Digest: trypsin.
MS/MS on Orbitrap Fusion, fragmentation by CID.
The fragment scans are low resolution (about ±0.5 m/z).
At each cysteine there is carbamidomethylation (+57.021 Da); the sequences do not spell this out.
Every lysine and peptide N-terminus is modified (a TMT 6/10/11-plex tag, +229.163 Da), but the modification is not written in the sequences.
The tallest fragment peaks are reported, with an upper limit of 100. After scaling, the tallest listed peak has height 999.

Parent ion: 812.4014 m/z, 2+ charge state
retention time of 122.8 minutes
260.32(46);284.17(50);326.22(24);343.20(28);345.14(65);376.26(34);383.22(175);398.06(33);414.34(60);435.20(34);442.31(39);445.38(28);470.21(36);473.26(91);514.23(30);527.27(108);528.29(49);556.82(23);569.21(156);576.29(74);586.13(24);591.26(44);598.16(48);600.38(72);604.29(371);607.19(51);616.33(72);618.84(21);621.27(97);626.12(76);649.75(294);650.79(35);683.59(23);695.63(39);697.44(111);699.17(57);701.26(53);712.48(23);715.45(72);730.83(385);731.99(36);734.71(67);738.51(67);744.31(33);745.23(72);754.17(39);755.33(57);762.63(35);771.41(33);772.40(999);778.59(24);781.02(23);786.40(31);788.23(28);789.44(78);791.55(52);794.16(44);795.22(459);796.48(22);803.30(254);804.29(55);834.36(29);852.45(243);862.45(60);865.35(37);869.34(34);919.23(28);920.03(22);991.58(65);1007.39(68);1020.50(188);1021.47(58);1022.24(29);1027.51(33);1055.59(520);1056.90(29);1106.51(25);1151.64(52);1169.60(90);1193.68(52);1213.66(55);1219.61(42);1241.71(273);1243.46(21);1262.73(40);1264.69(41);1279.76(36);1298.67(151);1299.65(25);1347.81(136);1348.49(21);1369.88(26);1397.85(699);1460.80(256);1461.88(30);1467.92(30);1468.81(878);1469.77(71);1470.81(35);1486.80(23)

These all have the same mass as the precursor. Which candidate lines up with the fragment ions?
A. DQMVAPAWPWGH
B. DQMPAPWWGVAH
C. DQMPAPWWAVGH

Candidate B, DQMPAPWWGVAH.

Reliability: confident, 99%
Annotated peaks: 326.22 is y3 | 345.14 is b1 | 383.22 is y4 | 445.38 is a2 | 473.26 is b2 | 569.21 is y5 | 604.29 is b3 | 772.40 is b5 | 803.30 is p-H2O^2 | 852.45 is y7 | 1020.50 is y9 | 1021.47 is y9 M+1 | 1027.51 is a7 | 1055.59 is b7 | 1151.64 is y10 | 1213.66 is a8 | 1241.71 is b8 | 1298.67 is b9 | 1299.65 is b9 M+1 | 1397.85 is b10 | 1468.81 is b11 | 1469.77 is b11 M+1